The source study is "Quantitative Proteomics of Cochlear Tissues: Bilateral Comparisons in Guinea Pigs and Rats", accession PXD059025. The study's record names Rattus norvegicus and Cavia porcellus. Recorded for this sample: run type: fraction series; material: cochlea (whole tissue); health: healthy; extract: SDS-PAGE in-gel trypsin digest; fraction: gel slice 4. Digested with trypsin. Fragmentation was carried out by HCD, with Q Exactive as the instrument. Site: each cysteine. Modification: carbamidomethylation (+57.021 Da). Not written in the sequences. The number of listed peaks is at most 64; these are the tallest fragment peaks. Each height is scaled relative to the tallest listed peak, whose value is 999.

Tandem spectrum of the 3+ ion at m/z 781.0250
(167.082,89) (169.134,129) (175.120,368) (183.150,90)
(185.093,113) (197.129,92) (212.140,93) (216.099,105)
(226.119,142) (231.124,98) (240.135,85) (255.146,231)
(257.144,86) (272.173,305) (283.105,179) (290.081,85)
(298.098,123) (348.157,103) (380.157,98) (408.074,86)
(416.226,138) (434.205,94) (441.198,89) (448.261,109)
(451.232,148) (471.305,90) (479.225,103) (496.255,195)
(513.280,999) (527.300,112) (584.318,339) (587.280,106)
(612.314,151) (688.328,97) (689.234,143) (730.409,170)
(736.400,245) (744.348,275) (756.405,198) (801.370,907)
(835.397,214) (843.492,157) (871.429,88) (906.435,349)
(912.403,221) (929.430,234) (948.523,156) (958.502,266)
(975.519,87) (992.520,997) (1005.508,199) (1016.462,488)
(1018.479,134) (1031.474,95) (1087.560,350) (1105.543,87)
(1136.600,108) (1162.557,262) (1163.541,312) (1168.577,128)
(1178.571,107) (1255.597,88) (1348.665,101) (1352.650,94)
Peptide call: IKHCEFDTFFSQGCAPGSPR
Certainty: confident
Monoisotopic mass: 2340.0416 Da; Error: +5.0 ppm; Protein: Transferrin-like domain-containing protein (Tf, H0UWJ0); Species: Cavia porcellus; Residues the ladder does not order: I1-T8, G17-S18
Peak assignments: 513.280 [y5]; 801.370 [y8]; 1016.462 [y10]; 175.120 [y1]; 584.318 [y6]; 1163.541 [y11]; 272.173 [y2]; 744.348 [y7]; 929.430 [y9]; 255.146 [y2-NH3]; 912.403 [b7-H2O]; 496.255 [y5-NH3]; 226.119 [int APG]; 416.226 [y4]; 298.098 [int HC]; 185.093 [int SP]; 216.099 [int SQ]; 1031.474 [b8]; 167.082 [int SP-H2O]; 257.144 [y5++]; 290.081 [int CE]